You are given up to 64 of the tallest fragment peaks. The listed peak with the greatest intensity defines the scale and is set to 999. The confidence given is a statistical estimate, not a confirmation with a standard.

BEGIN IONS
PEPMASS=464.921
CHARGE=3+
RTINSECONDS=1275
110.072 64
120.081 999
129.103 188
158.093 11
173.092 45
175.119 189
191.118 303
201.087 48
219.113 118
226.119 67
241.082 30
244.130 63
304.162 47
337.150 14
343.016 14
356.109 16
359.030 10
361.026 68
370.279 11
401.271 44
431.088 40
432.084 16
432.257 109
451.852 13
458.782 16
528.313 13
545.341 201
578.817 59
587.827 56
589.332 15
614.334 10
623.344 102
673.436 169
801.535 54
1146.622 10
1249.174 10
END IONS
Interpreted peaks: immonium F 120.081, a2 191.118, y4 545.341, y1 175.119, y5 673.436, b2 219.113, y3 432.257, y10²⁺ 623.344, DK internal 244.130, y9-H2O²⁺ 578.817, y9²⁺ 587.827, y6 801.535, AE internal 201.087, y2 304.162, AE-CO internal 173.092, y6²⁺ 401.271, y7²⁺ 458.782, y4-NH3 528.313, KKL internal 370.279, y1-NH3 158.093, y10-H2O²⁺ 614.334
Peptide candidates:
1. FAEEDKKLKER, 0.99
Mods: none | Chemical formula: C61H101N17O20 | Monoisotopic mass: 1391.7409 Da | Explained intensity: 82% | Protein match: Endoplasmic reticulum chaperone BiP (HSPA5, P11021) | Protein positions: 548-558 | Protein's organism: Homo sapiens | Order not fixed by the main ion series: none

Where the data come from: Organism of origin: Homo sapiens. The peptides come from proteins digested with trypsin. Which fragmentation method? HCD.